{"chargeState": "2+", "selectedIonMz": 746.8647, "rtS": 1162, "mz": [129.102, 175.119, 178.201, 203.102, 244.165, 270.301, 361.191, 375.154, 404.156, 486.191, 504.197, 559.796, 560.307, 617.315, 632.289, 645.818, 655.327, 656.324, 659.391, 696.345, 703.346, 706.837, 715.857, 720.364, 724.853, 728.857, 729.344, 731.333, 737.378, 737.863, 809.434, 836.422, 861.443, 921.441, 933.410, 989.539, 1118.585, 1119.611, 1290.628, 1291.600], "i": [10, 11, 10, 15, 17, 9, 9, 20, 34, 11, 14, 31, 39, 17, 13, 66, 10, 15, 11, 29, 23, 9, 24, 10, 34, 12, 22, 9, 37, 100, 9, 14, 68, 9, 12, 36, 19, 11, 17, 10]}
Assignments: 175.119 y1, 560.307 y5, 659.391 y6, 861.443 y8, 989.539 y9, 1118.585 y10, 559.796 y10^2+, 617.315 y11^2+, 1290.628 y12, 645.818 y12^2+, 696.345 y13^2+, 203.102 b2, 375.154 b4, 504.197 b5, 632.289 b6, 933.410 b9, 486.191 b5-18, 737.863 prec-18^2+
Leading candidate: TTGDEKDSVSNIAR, probability 99%
PTMs: none | Mass error: -1.1 ppm | Precursor neutral mass: 1491.715 Da | Order not shown by the fragments: D7-S8, S10-A13

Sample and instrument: Which fragmentation method? HCD. Source: synthetic peptides.